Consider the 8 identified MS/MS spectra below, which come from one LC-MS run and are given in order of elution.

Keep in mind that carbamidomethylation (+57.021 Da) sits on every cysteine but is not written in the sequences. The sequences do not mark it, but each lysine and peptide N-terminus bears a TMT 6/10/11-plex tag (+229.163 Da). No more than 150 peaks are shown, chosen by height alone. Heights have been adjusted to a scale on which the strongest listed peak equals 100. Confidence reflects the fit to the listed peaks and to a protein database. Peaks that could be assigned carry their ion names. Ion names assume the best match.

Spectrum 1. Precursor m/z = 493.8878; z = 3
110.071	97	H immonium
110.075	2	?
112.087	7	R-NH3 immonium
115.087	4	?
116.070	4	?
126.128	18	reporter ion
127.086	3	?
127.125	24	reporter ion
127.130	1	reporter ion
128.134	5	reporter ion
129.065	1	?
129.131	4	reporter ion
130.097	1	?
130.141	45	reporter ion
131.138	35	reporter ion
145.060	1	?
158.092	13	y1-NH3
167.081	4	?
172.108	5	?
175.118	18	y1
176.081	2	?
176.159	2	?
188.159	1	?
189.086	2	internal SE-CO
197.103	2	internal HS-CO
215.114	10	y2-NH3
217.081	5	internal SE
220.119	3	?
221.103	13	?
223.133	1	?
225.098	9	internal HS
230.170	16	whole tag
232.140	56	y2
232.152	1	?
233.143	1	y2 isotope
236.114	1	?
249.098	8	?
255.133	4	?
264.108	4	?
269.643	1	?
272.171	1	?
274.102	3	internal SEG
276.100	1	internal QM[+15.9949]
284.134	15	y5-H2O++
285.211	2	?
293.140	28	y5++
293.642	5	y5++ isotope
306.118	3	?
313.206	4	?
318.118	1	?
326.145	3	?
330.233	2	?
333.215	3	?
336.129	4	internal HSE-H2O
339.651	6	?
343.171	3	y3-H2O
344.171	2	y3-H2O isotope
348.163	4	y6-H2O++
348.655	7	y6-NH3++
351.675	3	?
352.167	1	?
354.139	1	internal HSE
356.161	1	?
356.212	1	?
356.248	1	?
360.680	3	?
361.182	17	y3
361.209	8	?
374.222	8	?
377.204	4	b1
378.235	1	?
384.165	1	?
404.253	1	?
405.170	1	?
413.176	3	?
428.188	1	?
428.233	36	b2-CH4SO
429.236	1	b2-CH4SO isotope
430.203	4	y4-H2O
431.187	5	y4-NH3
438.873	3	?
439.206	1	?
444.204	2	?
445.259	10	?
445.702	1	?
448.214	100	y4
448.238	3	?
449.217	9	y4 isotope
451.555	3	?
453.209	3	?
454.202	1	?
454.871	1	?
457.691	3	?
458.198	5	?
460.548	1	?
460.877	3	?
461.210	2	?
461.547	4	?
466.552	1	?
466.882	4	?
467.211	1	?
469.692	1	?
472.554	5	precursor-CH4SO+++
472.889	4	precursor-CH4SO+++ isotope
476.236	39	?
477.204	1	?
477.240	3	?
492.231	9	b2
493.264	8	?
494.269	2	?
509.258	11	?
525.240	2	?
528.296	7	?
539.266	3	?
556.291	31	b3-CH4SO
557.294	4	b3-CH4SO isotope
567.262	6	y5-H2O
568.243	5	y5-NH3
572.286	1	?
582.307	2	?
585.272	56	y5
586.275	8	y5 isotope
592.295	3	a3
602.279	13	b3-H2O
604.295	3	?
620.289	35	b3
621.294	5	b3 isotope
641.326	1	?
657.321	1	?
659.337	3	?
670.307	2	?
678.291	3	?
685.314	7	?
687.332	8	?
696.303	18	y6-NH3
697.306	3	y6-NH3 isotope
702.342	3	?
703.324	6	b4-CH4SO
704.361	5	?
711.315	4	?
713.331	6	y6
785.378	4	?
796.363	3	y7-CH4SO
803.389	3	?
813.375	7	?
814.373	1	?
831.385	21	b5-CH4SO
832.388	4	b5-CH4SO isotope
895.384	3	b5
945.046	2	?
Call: M[+15.9949]DQM[+15.9949]QHSEGR (99%)

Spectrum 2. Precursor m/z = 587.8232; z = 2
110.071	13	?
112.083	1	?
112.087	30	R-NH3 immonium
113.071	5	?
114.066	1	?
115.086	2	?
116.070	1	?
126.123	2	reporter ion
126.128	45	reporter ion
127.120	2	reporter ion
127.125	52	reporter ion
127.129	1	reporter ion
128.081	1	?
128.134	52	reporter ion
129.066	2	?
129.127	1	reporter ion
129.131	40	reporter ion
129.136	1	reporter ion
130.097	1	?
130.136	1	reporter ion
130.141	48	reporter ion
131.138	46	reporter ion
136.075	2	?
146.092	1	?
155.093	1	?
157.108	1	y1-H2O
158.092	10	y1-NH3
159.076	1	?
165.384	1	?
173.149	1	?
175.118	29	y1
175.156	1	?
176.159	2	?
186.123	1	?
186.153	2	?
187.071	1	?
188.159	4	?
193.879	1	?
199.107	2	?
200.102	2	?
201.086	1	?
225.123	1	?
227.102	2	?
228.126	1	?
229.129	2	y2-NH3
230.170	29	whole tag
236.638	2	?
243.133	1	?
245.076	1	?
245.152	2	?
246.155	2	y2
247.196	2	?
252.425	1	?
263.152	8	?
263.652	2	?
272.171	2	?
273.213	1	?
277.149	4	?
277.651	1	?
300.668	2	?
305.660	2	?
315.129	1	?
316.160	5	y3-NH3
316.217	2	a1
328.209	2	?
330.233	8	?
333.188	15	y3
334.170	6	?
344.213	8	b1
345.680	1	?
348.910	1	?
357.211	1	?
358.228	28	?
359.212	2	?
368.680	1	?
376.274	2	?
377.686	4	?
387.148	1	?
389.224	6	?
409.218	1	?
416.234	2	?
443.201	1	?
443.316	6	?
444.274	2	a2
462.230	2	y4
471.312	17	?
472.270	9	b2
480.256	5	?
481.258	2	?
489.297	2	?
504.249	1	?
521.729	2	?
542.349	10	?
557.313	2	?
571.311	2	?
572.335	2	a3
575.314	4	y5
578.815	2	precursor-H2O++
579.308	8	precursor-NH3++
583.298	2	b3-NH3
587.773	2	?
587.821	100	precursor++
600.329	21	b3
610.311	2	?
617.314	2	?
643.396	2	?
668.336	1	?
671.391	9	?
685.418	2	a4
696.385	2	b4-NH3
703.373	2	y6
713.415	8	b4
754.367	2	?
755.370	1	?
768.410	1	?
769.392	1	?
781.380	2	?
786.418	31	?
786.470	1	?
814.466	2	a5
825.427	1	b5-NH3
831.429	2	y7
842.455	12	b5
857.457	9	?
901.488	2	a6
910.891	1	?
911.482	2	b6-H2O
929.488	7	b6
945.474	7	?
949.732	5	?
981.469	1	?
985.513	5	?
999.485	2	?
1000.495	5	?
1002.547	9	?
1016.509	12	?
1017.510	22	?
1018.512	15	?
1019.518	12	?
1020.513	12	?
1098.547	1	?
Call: NQQLESAR (99%)

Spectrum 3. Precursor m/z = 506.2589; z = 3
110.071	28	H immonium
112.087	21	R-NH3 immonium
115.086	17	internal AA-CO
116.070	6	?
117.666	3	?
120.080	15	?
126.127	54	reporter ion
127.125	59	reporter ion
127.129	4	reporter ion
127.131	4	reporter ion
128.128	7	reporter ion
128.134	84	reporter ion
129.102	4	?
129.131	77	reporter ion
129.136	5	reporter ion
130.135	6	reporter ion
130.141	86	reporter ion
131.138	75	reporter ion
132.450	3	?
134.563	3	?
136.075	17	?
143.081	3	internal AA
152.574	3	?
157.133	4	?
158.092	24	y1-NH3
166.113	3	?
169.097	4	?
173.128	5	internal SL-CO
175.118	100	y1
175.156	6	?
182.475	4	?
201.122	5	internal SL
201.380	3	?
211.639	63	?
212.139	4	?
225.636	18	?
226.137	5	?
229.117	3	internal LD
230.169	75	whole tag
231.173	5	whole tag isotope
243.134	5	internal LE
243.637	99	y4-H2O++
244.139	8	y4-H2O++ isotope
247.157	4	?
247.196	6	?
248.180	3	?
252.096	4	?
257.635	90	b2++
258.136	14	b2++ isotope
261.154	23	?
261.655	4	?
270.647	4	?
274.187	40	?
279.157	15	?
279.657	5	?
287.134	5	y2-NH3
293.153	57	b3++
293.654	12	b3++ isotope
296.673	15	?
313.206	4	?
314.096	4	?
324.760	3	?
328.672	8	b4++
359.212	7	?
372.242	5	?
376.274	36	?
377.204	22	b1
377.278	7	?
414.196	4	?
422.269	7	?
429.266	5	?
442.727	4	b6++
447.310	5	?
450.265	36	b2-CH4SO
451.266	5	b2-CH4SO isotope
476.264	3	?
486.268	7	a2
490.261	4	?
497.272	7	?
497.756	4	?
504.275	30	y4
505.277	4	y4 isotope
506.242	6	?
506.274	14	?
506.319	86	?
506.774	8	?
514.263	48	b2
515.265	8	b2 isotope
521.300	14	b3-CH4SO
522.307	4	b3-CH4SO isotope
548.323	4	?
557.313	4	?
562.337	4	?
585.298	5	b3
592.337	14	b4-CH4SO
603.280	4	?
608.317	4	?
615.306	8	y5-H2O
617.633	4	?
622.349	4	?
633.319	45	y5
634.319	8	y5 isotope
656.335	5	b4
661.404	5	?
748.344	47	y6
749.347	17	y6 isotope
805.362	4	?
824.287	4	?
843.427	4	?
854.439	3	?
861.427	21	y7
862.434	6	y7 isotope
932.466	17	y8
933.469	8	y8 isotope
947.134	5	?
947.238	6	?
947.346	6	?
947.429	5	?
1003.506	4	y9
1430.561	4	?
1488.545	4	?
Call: M[+15.9949]HAALDESLER (99%)

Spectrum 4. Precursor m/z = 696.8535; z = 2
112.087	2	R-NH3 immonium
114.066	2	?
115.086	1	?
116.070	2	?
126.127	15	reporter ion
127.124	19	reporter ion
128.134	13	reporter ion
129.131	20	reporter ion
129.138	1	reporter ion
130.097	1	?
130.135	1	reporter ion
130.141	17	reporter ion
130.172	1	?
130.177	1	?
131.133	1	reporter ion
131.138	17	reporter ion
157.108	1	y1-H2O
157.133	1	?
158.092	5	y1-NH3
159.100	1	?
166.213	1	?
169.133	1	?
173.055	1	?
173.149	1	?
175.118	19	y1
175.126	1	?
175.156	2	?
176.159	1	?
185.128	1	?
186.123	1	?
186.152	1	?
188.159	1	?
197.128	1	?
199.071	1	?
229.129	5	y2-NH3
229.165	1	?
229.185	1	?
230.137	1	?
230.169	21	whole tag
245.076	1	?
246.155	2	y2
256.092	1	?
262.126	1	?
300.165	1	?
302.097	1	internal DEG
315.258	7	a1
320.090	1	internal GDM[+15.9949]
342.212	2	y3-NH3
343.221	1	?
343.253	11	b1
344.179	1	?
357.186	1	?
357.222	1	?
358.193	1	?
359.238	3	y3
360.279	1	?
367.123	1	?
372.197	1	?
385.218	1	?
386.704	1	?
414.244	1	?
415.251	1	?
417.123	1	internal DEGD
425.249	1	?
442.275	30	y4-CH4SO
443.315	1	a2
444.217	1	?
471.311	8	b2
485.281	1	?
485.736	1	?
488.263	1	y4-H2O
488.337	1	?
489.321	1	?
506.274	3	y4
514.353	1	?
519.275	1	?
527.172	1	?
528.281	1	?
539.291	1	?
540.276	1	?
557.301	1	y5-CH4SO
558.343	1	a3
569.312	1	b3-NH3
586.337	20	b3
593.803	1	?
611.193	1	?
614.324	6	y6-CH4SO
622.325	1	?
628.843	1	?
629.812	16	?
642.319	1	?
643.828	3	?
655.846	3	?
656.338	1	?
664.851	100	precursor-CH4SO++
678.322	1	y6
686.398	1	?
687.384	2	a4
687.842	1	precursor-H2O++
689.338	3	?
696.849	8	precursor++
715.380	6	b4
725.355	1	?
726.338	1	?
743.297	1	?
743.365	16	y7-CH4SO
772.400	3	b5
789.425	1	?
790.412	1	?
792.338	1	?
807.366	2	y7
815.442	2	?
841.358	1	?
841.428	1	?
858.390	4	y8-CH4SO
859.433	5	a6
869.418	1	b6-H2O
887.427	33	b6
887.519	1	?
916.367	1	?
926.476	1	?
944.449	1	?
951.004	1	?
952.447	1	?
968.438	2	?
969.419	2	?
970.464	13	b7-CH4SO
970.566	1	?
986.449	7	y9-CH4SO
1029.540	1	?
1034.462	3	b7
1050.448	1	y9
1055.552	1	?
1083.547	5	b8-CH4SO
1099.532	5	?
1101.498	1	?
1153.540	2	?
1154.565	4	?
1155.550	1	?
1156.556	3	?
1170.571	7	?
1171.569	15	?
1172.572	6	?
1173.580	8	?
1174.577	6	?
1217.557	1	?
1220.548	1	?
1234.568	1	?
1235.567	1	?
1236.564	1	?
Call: LQDEGDM[+15.9949]LAR (99%)

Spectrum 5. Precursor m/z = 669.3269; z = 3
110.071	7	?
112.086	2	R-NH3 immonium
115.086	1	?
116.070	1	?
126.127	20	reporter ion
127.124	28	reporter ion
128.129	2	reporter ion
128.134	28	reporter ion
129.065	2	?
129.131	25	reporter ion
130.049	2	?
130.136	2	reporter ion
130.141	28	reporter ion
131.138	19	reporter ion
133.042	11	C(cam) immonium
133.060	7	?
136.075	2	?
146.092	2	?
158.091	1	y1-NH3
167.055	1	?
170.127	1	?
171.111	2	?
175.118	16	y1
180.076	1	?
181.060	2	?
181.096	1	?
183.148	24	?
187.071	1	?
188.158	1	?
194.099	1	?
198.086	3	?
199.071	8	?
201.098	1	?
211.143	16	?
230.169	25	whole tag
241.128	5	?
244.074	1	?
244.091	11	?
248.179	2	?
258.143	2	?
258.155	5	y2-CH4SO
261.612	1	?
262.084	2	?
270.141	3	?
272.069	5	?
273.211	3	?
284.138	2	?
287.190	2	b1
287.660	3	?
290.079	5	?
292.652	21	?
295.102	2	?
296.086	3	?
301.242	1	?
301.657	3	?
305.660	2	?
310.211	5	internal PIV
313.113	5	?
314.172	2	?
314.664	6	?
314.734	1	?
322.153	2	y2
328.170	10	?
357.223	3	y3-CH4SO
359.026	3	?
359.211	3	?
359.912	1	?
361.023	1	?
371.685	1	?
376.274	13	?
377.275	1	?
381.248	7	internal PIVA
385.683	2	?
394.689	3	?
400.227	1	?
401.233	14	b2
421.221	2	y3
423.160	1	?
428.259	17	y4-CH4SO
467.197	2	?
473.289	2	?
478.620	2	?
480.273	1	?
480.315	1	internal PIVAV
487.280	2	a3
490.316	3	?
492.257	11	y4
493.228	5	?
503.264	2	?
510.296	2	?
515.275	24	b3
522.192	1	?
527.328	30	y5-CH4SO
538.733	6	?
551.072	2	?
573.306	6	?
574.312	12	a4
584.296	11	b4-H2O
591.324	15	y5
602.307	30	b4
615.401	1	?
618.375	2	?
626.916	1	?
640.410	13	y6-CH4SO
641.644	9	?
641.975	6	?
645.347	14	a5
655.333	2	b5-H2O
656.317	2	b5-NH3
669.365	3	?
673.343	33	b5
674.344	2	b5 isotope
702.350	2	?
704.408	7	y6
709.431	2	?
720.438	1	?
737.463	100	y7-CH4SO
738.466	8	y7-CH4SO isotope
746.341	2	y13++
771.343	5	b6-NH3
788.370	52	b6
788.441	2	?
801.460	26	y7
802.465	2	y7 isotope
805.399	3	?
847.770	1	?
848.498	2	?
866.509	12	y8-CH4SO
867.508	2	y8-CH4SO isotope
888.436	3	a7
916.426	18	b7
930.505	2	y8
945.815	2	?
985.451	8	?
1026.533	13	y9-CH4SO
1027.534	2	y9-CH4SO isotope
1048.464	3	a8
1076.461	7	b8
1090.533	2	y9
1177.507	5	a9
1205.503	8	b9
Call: GNNSADQCEPIVAVM[+15.9949]R (99%)

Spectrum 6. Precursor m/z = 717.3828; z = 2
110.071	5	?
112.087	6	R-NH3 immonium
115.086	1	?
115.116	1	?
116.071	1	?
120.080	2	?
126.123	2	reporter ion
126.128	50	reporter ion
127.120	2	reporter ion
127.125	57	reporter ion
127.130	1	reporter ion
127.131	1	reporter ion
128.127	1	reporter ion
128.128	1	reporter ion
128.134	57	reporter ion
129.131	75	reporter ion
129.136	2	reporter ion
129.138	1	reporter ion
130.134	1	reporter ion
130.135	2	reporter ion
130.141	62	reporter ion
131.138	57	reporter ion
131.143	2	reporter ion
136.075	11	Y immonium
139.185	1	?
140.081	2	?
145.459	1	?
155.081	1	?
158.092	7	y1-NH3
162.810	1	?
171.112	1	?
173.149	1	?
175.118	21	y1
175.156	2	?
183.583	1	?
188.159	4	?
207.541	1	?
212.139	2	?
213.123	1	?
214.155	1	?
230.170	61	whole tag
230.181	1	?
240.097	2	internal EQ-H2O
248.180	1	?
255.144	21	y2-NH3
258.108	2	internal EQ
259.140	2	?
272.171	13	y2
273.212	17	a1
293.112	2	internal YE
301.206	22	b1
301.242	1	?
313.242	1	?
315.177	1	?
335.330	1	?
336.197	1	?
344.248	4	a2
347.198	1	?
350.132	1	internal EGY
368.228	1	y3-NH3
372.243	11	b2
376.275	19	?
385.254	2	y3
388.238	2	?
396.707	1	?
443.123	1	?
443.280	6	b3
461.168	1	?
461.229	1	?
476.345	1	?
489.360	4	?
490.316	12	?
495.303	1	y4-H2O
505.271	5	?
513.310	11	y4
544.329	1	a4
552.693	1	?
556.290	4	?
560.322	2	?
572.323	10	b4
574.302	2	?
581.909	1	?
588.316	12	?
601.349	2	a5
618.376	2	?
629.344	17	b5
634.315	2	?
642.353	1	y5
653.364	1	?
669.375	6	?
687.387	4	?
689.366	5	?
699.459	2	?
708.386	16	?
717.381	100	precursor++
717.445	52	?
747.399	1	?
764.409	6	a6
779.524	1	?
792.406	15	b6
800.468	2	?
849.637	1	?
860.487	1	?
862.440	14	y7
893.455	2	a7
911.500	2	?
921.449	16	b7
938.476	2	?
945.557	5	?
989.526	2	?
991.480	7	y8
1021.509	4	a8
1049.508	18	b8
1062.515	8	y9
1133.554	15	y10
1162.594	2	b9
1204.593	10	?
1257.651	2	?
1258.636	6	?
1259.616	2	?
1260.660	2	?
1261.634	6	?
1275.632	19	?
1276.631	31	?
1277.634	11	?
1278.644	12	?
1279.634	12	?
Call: AAAEGYEQLPR (99%)

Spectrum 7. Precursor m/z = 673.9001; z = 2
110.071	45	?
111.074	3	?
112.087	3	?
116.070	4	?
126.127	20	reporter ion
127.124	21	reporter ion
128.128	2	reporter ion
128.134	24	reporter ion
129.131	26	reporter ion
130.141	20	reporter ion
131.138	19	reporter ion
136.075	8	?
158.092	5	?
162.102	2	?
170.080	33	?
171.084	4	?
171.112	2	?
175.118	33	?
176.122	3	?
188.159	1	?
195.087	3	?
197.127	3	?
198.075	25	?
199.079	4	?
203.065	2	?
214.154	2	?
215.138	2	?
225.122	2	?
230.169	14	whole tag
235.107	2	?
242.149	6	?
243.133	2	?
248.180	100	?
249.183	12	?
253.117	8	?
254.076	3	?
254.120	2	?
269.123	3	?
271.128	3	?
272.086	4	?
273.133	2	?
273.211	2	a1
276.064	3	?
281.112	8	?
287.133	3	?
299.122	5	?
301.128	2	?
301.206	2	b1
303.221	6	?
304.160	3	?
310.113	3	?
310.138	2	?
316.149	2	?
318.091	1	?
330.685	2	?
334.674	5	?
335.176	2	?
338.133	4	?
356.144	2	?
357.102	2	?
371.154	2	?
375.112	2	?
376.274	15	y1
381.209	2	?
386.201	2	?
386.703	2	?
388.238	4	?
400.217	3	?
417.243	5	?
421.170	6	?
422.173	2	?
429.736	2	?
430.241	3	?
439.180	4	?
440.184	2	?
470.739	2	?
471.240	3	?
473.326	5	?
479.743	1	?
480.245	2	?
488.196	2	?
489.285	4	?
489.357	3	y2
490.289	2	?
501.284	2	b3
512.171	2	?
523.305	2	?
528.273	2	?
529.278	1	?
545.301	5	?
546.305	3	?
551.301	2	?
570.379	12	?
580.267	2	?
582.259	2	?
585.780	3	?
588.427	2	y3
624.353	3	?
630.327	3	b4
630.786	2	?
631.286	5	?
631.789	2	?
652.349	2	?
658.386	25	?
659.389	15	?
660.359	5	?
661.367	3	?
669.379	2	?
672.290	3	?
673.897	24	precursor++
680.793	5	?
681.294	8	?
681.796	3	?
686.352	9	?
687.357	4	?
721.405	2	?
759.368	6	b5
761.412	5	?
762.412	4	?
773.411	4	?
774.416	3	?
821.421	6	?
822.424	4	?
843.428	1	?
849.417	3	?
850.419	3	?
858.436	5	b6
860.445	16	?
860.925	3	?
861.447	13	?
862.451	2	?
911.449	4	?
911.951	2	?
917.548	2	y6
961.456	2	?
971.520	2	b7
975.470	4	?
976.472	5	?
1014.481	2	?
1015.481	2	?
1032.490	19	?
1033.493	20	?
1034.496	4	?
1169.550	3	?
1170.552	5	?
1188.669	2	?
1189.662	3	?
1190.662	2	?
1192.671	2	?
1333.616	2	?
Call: AEAEEVLK (90%)

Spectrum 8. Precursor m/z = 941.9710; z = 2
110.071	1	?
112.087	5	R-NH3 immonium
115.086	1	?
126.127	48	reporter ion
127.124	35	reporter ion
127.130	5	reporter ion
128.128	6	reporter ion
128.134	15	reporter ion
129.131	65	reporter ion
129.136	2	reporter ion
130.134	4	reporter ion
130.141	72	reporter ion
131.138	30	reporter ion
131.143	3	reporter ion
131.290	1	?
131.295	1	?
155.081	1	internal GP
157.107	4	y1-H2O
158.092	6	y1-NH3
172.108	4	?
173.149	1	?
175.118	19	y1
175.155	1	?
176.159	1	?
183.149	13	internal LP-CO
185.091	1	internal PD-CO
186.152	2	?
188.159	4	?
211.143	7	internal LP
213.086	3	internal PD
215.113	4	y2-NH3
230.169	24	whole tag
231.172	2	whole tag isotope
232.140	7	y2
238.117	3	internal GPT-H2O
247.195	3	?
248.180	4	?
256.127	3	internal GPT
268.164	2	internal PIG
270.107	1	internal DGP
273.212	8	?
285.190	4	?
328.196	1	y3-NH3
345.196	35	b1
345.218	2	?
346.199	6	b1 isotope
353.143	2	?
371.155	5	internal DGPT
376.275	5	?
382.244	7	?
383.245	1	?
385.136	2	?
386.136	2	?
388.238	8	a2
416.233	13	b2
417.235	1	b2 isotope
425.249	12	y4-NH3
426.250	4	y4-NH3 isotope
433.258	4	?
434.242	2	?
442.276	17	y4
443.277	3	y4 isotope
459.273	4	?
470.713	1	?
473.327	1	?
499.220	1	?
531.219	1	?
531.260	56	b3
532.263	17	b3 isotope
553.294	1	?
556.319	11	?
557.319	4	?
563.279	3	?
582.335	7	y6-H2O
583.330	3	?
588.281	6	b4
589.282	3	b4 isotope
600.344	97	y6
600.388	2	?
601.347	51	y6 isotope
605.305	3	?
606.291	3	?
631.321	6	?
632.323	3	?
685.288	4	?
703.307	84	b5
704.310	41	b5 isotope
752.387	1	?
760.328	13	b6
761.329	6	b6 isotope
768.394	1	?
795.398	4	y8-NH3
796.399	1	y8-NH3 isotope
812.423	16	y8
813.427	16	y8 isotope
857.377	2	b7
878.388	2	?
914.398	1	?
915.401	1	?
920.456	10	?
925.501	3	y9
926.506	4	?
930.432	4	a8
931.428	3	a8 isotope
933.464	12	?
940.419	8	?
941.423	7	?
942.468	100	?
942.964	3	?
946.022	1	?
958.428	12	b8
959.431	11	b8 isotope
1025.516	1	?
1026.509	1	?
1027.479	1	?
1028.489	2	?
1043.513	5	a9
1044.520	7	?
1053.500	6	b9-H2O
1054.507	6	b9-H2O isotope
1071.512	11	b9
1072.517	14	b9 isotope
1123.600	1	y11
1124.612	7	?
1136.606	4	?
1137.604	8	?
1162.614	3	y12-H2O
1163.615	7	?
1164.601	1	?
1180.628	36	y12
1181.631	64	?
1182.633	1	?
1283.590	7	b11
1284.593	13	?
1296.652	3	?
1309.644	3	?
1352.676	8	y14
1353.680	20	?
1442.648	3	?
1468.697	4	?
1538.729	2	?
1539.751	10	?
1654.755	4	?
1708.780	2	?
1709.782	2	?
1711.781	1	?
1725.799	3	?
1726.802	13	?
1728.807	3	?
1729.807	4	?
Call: DADGDGPTLPDGTPIGR (99%)

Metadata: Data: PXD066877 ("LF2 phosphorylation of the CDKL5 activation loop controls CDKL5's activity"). The specimen is from Chlamydomonas reinhardtii. Flagella proteins separated by SDS-PAGE, in-gel trypsin digestion, TMT 6-plex labelling, high-pH reversed-phase fractionation (8 fractions) or Fe-NTA phosphopeptide enrichment; nanoLC C18 on Q Exactive Plus or Orbitrap Fusion. Sample conditions: method: TMT 6-plex, Q Exactive Plus. Peptides were generated by digestion with trypsin. Fragmentation = HCD.